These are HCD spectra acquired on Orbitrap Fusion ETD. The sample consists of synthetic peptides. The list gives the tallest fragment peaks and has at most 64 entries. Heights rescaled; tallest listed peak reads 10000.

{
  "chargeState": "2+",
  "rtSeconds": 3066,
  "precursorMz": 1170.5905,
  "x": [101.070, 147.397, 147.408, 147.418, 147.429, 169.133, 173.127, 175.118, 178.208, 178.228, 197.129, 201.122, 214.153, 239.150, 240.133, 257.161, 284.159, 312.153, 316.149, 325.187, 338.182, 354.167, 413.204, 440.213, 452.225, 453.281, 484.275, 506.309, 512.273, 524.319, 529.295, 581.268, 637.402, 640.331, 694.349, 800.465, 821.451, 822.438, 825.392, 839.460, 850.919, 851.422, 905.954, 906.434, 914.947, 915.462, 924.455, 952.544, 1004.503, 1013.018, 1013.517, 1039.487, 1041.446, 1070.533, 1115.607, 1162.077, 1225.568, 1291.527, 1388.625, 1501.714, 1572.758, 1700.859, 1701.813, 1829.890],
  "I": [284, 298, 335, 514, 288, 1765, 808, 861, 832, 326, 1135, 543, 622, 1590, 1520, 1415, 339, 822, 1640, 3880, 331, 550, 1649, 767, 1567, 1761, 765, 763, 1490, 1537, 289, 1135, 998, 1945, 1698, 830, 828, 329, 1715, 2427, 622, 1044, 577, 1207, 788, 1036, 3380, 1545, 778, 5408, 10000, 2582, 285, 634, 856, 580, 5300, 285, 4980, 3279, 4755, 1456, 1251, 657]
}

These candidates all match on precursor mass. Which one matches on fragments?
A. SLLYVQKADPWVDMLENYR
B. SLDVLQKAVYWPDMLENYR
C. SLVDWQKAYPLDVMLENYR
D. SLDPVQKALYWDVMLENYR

SLDPVQKALYWDVMLENYR, choice D.

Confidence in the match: 0.99
Marked peaks: imm Q 101.070; int(PV-CO) 169.133; a2 173.127; y1 175.118; int(PV) 197.129; b2 201.122; int(QK) 257.161; int(DPV) 312.153; b3 316.149; int(PVQ) 325.187; y2 338.182; b4 413.204; int(DPVQ) 440.213; y3 452.225; int(PVQK) 453.281; a5 484.275; b5 512.273; int(PVQKA) 524.319; y4 581.268; int(PVQKAL) 637.402; b6 640.331; y5 694.349; b8-H2O 821.451; b8-NH3 822.438; y6 825.392; b8 839.460; y13 2+ 850.919; y13 2+ isotope 851.422; y14-H2O 2+ 905.954; y14 2+ 914.947; y14 2+ isotope 915.462; y7 924.455; b9 952.544; y16-NH3 2+ 1004.503; y16 2+ 1013.018; y16 2+ isotope 1013.517; y8 1039.487; y17 2+ 1070.533; b10 1115.607; precursor-NH3 2+ 1162.077; y9 1225.568; y10 1388.625; y11 1501.714; y12 1572.758; y13 1700.859